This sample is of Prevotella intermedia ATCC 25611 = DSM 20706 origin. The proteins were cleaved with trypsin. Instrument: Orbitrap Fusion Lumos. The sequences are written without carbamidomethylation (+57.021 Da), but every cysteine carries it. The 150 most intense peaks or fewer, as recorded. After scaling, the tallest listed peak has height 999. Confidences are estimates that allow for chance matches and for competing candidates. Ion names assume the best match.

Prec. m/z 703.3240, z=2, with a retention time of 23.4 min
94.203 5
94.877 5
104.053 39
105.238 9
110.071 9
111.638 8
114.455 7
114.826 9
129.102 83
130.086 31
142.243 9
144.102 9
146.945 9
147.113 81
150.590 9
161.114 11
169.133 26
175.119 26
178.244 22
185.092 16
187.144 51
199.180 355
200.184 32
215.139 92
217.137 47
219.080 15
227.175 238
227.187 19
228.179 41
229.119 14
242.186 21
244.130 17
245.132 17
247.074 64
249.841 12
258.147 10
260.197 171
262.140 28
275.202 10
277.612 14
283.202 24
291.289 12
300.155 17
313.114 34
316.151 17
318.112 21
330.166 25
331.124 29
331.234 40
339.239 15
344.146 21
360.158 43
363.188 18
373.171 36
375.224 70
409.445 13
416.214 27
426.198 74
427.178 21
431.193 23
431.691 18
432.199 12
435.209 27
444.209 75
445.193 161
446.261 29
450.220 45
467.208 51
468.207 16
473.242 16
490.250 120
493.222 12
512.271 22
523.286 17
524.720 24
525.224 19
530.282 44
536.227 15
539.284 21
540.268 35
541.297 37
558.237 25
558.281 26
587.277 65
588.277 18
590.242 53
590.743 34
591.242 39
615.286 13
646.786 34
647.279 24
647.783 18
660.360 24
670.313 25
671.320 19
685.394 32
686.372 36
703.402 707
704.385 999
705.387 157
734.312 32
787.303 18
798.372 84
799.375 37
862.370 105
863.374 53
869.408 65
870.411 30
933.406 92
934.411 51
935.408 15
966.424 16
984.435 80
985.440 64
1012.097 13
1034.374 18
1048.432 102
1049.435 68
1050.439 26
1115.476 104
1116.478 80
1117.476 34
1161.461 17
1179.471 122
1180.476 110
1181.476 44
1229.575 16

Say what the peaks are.
y(1)+ +K: 147.11
y(2)+ +D: 262.14
y(3)+ +T: 363.19
y(4)+ +S: 450.22
y(5)+ +H: 587.28
y(6)+ +M[+15.9949]: 734.31
y(8)+ +GA: 862.37
y(9)+ +A: 933.41
y(9)++: 467.21
y(10)+ +D: 1048.43
y(10)++: 524.72
y(11)+ +M: 1179.47
y(11)++: 590.24
y(12)++ +L: 646.79
b(2)+ +IL: 227.18
b(4)+ +MD: 473.24
y(1)-H2O+: 129.10
y(1)-NH3+: 130.09
y(2)-H2O+: 244.13
y(6)-CH4SO+: 670.31
y(8)-CH4SO+: 798.37
y(9)-CH4SO+: 869.41
y(9)-CH4SO++: 435.21
y(10)-CH4SO+: 984.44
y(11)-CH4SO+: 1115.48
y(11)-H2O+: 1161.46
a(2)+: 199.18
internal MDA: 318.11
internal LMD: 360.16
internal LMDA: 431.19
imm M: 104.05
imm H: 110.07
a(2)+ isotope: 200.18
b(2)+ isotope: 228.18
internal LMDA isotope: 432.20
y(10)++ isotope: 525.22
y(5)+ isotope: 588.28
y(11)++ isotope: 590.74
y(11)++ 2nd isotope: 591.24
y(6)-CH4SO+ isotope: 671.32
y(8)-CH4SO+ isotope: 799.38
y(8)+ isotope: 863.37
y(9)-CH4SO+ isotope: 870.41
y(9)+ isotope: 934.41
y(9)+ 2nd isotope: 935.41
y(10)-CH4SO+ isotope: 985.44
y(10)+ isotope: 1049.44
y(10)+ 2nd isotope: 1050.44
y(11)-CH4SO+ isotope: 1116.48
y(11)-CH4SO+ 2nd isotope: 1117.48
y(11)+ isotope: 1180.48
y(11)+ 2nd isotope: 1181.48

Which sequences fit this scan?
ILMDAGAM[+15.9949]HSTDK
Certainty: near certain, 99%

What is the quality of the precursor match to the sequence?
From the calculated m/z, 703.3261, an error of -3.0 ppm follows.

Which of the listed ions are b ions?
b2 and b4.

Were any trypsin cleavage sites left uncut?
No, none.